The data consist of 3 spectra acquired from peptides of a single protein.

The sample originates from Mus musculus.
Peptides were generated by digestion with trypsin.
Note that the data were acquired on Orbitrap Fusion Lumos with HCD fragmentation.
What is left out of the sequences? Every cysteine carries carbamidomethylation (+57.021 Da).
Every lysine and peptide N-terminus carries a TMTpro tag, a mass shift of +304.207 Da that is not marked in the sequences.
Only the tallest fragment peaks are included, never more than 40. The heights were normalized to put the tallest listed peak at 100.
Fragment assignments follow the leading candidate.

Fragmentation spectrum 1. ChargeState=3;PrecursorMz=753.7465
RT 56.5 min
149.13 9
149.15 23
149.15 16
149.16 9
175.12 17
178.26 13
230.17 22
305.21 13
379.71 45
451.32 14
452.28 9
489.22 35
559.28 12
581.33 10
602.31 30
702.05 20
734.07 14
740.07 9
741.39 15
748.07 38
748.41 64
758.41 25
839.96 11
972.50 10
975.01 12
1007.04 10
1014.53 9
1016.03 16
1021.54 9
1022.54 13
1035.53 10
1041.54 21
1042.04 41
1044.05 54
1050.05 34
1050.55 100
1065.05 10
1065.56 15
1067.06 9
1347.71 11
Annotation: y1 = 175.12 | y4 = 489.22 | y5 = 602.31 | y6 = 758.41 | y6++ = 379.71 | y9++ = 559.28 | y11++ = 839.96 | b1 = 452.28 | b2 = 581.33 | y6-NH3 = 741.39 | prec-NH3+++ = 748.07 | cleaved tag = 305.21 | prec-NH3+++ isotope = 748.41
Likeliest peptide: FEKEMIDRIPCGR (confidence 99%)

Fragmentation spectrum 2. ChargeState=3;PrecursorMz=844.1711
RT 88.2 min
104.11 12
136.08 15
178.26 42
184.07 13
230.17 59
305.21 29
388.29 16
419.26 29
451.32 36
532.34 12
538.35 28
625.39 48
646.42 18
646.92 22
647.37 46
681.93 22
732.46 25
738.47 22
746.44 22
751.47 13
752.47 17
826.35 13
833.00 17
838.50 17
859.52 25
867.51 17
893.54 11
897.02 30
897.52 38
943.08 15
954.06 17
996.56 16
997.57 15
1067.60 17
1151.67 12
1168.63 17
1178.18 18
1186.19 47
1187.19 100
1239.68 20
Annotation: y1 = 451.32 | y2 = 538.35 | y3 = 625.39 | y4 = 738.47 | y5 = 867.51 | y6 = 996.56 | y7 = 1067.60 | y8 = 1168.63 | y9 = 1239.68 | b1 = 419.26 | b2 = 532.34 | b3 = 647.37 | b4 = 746.44 | b5 = 859.52 | b6++ = 646.42 | b7++ = 681.93 | b8++ = 732.46 | b11++ = 897.02 | prec-NH3+++ = 838.50 | cleaved tag = 305.21 | b6++ isotope = 646.92 | b11++ isotope = 897.52
Likeliest peptide: NIDVLKATAEEISSK (confidence 99%)

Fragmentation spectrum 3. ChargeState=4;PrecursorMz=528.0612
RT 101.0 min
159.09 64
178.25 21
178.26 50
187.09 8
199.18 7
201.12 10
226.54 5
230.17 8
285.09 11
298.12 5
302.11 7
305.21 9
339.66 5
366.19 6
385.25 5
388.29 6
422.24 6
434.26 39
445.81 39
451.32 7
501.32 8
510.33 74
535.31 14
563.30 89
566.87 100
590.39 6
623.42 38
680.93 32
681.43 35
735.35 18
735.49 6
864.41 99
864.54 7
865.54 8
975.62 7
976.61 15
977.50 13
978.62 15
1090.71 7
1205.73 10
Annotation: y1 = 451.32 | y5++ = 445.81 | y6++ = 510.33 | y7++ = 566.87 | y8++ = 623.42 | y9++ = 680.93 | b1 = 434.26 | b2 = 563.30 | b4 = 864.41 | b5 = 977.50 | y2-NH3 = 590.39 | y6-H2O++ = 501.32 | a2 = 535.31 | internal-WD = 302.11 | W immonium = 159.09 | cleaved tag = 305.21 | y9++ isotope = 681.43
Likeliest peptide: EEWDIIEGLIRK (confidence 99%)

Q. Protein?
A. 2,4-dienoyl-CoA reductase [(3E)-enoyl-CoA-producing], mitochondrial (Decr1, Q9CQ62).

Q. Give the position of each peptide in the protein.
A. NIDVLKATAEEISSK (92-106), FEKEMIDRIPCGR (258-270), EEWDIIEGLIRK (320-331).

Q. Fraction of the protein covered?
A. They cover 40 of 335 residues (12%).